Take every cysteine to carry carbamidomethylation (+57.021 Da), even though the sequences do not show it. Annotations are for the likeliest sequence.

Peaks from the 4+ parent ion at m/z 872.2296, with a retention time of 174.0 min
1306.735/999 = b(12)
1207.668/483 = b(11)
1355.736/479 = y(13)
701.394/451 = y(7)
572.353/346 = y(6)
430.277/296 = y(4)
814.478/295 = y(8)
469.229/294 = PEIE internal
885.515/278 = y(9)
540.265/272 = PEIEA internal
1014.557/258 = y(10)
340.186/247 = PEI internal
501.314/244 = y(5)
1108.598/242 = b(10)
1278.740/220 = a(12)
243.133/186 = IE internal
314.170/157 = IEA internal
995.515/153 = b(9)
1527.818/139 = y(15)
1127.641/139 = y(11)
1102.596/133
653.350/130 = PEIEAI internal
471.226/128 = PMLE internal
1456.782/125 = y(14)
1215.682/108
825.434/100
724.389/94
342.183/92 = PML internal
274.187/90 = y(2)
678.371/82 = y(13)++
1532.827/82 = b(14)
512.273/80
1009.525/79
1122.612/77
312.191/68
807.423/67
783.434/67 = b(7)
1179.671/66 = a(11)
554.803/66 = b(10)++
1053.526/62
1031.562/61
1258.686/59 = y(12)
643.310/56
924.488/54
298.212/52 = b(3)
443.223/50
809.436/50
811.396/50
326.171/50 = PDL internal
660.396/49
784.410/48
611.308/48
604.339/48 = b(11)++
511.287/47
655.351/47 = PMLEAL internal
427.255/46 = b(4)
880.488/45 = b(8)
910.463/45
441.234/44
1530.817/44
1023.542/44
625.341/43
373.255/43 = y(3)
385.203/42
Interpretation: ALIEAERPDLVVPEIEAIATPMLEALEAAGVVR (high)
Elemental formula: C155H261N39O49S; Monoisotopic mass: 3484.8851 Da; Precursor mass error: +1.2 ppm; Bond coverage: 23 of 32; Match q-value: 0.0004; Protein's organism: Cupriavidus metallidurans; Observed mass: 3484.889 Da

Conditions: Source species: Cupriavidus metallidurans CH34. Experimental condition: medium: Tris-buffered mineral salt medium with sodium gluconate. Enzyme: trypsin. Instrument: Orbitrap Exploris 480, HCD.